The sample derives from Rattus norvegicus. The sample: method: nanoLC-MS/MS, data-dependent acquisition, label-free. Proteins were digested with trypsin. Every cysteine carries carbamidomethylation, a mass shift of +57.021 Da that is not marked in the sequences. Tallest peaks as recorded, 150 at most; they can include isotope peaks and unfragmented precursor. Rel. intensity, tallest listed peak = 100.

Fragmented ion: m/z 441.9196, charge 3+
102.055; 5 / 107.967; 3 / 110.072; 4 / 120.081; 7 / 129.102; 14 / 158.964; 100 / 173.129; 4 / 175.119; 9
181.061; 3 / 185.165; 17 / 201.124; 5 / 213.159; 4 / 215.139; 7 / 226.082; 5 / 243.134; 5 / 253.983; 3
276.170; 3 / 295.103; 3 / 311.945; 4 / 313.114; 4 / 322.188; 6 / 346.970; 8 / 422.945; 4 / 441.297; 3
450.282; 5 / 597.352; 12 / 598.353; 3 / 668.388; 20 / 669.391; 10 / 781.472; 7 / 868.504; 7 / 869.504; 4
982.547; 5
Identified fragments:
175.119: y1 +R
322.188: y2 +F
450.282: y3 +K
597.352: y4 +F
668.388: y5 +A
781.472: y6 +L
868.504: y7 +S
982.547: y8 +N
213.159: b2 +VL
185.165: a2
102.055: immonium E
120.081: immonium F
598.353: y4 M+1
669.391: y5 M+1
869.504: y7 M+1
Shortlist:
1. VLENSLAFKFR [secure]
Modified residues: none
Chemical formula: C62H98N16O16
Mass error: +1.7 ppm
Share of listed intensity explained: 40%
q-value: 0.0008
Source protein: Alpha-2u globulin (Mup4l4, F7EMS3)
Taxon: Rattus norvegicus
Order not shown by the fragments: V1-L2